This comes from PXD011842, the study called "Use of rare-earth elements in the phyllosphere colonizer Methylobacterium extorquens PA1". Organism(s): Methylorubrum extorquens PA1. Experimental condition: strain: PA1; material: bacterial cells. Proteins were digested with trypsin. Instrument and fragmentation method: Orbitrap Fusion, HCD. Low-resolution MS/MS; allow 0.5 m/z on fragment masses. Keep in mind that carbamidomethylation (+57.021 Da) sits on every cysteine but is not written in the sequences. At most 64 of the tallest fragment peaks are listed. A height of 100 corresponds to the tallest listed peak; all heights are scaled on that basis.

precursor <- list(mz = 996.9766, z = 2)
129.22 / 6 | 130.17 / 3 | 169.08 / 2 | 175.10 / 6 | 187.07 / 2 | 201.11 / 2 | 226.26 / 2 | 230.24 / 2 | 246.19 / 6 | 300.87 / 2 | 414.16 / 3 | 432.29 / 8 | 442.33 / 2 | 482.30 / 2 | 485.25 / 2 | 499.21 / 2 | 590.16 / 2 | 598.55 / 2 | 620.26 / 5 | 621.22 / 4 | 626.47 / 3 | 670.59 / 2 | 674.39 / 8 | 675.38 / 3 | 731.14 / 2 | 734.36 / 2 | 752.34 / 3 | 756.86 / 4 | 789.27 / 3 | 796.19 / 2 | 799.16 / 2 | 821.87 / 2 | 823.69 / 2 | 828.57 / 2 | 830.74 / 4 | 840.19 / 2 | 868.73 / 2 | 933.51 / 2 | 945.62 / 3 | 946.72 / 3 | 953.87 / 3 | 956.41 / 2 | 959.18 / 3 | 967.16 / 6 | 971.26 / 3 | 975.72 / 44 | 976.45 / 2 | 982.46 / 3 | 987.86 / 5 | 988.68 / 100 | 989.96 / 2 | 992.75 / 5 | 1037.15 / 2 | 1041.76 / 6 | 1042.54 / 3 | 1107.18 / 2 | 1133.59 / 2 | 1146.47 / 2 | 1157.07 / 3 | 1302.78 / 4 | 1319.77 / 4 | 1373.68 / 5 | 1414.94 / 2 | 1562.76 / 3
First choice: [Carbamyl]-RAGYEPVMLGSDLEGEAR (speculative, 35%)
Measured neutral mass: 1991.939 Da
Annotation:
129.22 / 6 <unassigned> | 130.17 / 3 <unassigned> | 169.08 / 2 <unassigned> | 175.10 / 6 <y1> | 187.07 / 2 <unassigned> | 201.11 / 2 <unassigned> | 226.26 / 2 <unassigned> | 230.24 / 2 <unassigned> | 246.19 / 6 <y2> | 300.87 / 2 <unassigned> | 414.16 / 3 <y4-H2O> | 432.29 / 8 <y4> | 442.33 / 2 <unassigned> | 482.30 / 2 <unassigned> | 485.25 / 2 <unassigned> | 499.21 / 2 <unassigned> | 590.16 / 2 <unassigned> | 598.55 / 2 <unassigned> | 620.26 / 5 <b5> | 621.22 / 4 <unassigned> | 626.47 / 3 <unassigned> | 670.59 / 2 <unassigned> | 674.39 / 8 <y6> | 675.38 / 3 <y6 isotope> | 731.14 / 2 <unassigned> | 734.36 / 2 <unassigned> | 752.34 / 3 <unassigned> | 756.86 / 4 <unassigned> | 789.27 / 3 <y7> | 796.19 / 2 <unassigned> | 799.16 / 2 <unassigned> | 821.87 / 2 <unassigned> | 823.69 / 2 <unassigned> | 828.57 / 2 <unassigned> | 830.74 / 4 <unassigned> | 840.19 / 2 <unassigned> | 868.73 / 2 <unassigned> | 933.51 / 2 <y9> | 945.62 / 3 <unassigned> | 946.72 / 3 <unassigned> | 953.87 / 3 <unassigned> | 956.41 / 2 <unassigned> | 959.18 / 3 <unassigned> | 967.16 / 6 <unassigned> | 971.26 / 3 <unassigned> | 975.72 / 44 <unassigned> | 976.45 / 2 <unassigned> | 982.46 / 3 <unassigned> | 987.86 / 5 <unassigned> | 988.68 / 100 <unassigned> | 989.96 / 2 <unassigned> | 992.75 / 5 <unassigned> | 1037.15 / 2 <unassigned> | 1041.76 / 6 <unassigned> | 1042.54 / 3 <unassigned> | 1107.18 / 2 <unassigned> | 1133.59 / 2 <unassigned> | 1146.47 / 2 <unassigned> | 1157.07 / 3 <unassigned> | 1302.78 / 4 <unassigned> | 1319.77 / 4 <b12> | 1373.68 / 5 <y13> | 1414.94 / 2 <unassigned> | 1562.76 / 3 <unassigned>